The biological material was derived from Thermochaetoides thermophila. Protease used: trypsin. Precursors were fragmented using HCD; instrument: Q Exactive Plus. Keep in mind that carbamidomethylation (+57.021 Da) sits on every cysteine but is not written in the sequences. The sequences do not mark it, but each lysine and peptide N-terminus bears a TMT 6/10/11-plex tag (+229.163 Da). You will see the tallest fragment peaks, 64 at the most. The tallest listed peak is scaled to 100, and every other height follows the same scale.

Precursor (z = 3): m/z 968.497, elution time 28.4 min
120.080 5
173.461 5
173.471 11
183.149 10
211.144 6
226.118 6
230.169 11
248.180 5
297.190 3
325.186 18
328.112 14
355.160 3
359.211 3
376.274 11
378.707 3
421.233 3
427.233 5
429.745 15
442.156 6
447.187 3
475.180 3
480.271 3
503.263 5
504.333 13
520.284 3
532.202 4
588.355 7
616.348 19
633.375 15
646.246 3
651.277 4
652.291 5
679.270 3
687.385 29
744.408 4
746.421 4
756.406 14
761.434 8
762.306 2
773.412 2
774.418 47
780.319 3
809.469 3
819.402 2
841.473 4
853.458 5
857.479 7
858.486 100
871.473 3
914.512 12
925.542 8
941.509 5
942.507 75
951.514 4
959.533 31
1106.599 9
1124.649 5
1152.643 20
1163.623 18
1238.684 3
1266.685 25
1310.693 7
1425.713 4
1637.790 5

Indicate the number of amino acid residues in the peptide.
The peptide is 23 residues long.

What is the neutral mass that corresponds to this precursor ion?
Using (m/z − 1.00728) × 3, the mass is 2902.469 Da.

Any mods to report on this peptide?
None to report.

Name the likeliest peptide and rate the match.
1. ESGIASPAPINPDDFGFTPQEQK	very high

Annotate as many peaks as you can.
- 858.486: y5
- 942.507: b8
- 774.418: b6
- 959.533: y6
- 687.385: b5
- 1266.685: b11
- 1152.643: b10
- 616.348: b4
- 1163.623: y8
- 325.186: int(PIN)
- 633.375: y3
- 429.745: y5^2+
- 328.112: int(PDD)
- 756.406: b6-H2O
- 504.333: y2
- 914.512: a8
- 230.169: tag ion
- 376.274: y1
- 183.149: int(PI-CO)
- 1106.599: y7
- 761.434: y4
- 1310.693: y9
- 588.355: a4
- 226.118: int(PQ)
- 211.144: int(PI)
- 442.156: int(NPDD)
- 652.291: int(PINPDD)
- 1637.790: y12
- 503.263: b3
- 1124.649: a10
- 120.080: imm. F
- 853.458: b7-H2O
- 744.408: y4-NH3
- 532.202: int(PDDFG)
- 746.421: a6
- 1425.713: y10
- 475.180: int(PDDF)
- 480.271: y6^2+
- 1238.684: a11
- 421.233: y5-NH3^2+
- 679.270: int(PDDFGF)
- 359.211: b1
- 871.473: b7
- 355.160: int(PQE)
- 819.402: y12^2+

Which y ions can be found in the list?
y1, y2, y3, y4, y5, y6, y7, y8, y9, y10 and y12.